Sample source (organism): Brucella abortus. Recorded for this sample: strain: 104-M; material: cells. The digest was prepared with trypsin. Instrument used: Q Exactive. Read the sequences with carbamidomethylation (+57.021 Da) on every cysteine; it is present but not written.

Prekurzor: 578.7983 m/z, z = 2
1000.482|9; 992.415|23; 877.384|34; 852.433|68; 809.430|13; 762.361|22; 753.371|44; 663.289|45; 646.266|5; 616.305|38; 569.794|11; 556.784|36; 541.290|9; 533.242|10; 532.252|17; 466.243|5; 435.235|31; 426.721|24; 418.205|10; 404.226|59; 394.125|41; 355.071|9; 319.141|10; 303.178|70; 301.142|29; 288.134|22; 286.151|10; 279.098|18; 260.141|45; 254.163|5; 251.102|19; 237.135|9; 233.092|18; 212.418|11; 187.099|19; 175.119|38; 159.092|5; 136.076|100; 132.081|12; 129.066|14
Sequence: TWPRPDGATR, probability 90%
PTMs: none; Matched intensity: 39%; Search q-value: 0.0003; Protein match: Succinate dehydrogenase iron-sulfur subunit (sdhB, Q57AZ5); Residues: 17-26; Neutral mass: 1155.582 Da; Stretches of unproven order: T1-W2, P3-R4, P5-D6, G7-T9
Peak identities: {"immonium W": 159.092, "y1": 175.119, "a2": 260.141, "b2": 288.134, "y4": 404.226, "y8-NH3^2": 426.721, "y8^2": 435.235, "internal PRPD": 466.243, "b4": 541.290, "parent-H2O^2": 569.794, "y6": 616.305, "b6": 753.371, "y8-NH3": 852.433}
Looks chimeric with: YDDVMNDQR (2+), giving b2 279.098, y2 303.178, b3 394.125, y3 418.205, y4 532.252, y5 663.289, y6 762.361, y7 877.384, y8 992.415